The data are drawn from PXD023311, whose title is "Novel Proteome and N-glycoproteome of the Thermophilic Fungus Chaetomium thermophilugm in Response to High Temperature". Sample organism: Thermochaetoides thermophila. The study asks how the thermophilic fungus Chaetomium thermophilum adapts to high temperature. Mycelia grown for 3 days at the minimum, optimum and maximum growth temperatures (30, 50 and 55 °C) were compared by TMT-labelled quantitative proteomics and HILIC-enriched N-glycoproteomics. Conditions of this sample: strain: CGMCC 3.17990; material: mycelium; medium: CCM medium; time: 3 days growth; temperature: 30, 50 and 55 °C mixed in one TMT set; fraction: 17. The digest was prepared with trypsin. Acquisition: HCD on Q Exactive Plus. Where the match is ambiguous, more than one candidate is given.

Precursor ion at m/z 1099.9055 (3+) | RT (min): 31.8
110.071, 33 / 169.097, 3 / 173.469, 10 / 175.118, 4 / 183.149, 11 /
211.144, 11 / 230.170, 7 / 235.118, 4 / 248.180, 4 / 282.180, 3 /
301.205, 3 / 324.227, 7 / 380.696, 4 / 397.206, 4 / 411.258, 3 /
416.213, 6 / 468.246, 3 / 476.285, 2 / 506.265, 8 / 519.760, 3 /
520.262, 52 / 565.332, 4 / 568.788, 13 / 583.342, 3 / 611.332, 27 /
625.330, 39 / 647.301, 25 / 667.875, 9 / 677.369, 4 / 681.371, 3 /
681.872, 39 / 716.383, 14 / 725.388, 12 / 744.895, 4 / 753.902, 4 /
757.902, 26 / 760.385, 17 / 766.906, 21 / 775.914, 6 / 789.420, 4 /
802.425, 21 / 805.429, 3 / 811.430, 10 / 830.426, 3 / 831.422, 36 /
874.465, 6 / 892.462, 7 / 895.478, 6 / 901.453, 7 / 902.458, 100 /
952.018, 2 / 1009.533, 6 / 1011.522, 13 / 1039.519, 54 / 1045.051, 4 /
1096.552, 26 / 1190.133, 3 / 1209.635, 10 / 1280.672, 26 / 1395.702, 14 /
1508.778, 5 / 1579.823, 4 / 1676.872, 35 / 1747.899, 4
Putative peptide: [+229.1629]-AC[+57.0215]ADIAAHPILSTAPAIDAIFGSQGGQFLR - low, 50%; alternatively [+229.1629]-AC[+57.0215]ADIAAHPILSTAPAIDAIGFSQGGQFLR - very low, 20%; alternatively another sequence or form - very low, 30%
Neutral mass: 3296.695 Da
Peaks accounted for, assuming the first: 110.071 [immonium H]; 169.097 [int. AP]; 175.118 [y1+]; 183.149 [int. PI-CO]; 211.144 [int. PI]; 230.170 [whole tag]; 235.118 [int. HP]; 282.180 [int. PAI]; 301.205 [b1+]; 324.227 [int. PIL]; 397.206 [int. PAID]; 411.258 [int. PILS]; 468.246 [int. PAIDA]; 520.262 [b8++]; 568.788 [b9++]; 583.342 [int. PILSTA]; 625.330 [b10++]; 647.301 [b4+]; 677.369 [y6+]; 681.872 [b11++]; 716.383 [b12-H2O++]; 725.388 [b12++]; 760.385 [b5+]; 766.906 [b13-H2O++]; 775.914 [b13++]; 802.425 [b14-H2O++]; 805.429 [y7+]; 811.430 [b14++]; 830.426 [y16-NH3++]; 831.422 [b6+]; 874.465 [y17++]; 892.462 [y8+]; 895.478 [b16++]; 902.458 [b7+]; 952.018 [b17++]; 1009.533 [b18++]; 1011.522 [a8+]; 1039.519 [b8+]; 1045.051 [b19++]; 1096.552 [y10+]; 1190.133 [y23-NH3++]; 1209.635 [y11+]; 1280.672 [y12+]; 1395.702 [y13+]; 1508.778 [y14+]; 1579.823 [y15+]; 1676.872 [y16+]; 1747.899 [y17+]